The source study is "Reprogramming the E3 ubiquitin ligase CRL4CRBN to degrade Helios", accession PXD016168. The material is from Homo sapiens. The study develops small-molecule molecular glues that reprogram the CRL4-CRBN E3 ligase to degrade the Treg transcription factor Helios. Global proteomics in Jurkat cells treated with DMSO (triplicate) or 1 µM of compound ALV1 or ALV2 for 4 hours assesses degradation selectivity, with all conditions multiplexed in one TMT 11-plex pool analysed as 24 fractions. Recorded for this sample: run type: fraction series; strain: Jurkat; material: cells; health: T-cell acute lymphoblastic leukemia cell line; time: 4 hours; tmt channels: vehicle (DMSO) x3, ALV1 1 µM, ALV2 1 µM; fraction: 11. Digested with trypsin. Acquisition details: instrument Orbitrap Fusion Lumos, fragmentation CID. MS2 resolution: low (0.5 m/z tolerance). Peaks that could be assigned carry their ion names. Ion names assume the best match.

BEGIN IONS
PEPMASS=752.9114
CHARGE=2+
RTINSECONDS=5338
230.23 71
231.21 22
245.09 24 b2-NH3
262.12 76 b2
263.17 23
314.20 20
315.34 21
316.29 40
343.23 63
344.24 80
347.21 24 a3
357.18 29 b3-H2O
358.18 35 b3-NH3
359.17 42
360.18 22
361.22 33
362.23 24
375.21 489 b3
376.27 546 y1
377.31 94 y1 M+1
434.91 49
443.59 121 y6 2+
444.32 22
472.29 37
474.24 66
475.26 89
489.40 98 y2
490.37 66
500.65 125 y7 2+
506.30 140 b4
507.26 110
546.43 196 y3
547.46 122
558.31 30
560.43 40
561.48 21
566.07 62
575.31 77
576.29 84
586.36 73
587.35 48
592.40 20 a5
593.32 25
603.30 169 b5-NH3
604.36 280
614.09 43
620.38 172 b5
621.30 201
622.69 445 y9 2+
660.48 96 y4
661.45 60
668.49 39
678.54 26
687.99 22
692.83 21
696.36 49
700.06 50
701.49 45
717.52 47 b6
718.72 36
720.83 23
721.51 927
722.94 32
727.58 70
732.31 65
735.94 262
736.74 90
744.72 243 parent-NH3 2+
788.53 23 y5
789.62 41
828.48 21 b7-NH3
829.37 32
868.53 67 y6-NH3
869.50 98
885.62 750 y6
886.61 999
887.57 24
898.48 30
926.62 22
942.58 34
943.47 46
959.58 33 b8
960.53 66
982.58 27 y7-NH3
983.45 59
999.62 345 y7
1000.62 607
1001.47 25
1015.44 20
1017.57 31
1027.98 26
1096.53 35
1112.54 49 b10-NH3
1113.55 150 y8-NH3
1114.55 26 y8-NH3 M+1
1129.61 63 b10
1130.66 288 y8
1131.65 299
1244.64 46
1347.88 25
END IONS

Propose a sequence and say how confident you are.
1. NFLMNPQNGLK(+229.16) (prob. 99%)

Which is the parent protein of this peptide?
Ubiquitin-like domain-containing CTD phosphatase 1 (UBLCP1, Q8WVY7), residues 257 to 267.

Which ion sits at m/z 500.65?
Peak m/z 500.65 -> y7 2+: the last 7 residues (NPQNGLK), charge 2+.

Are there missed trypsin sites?
Zero.

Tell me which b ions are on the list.
b2, b3, b4, b5, b6, b8 and b10.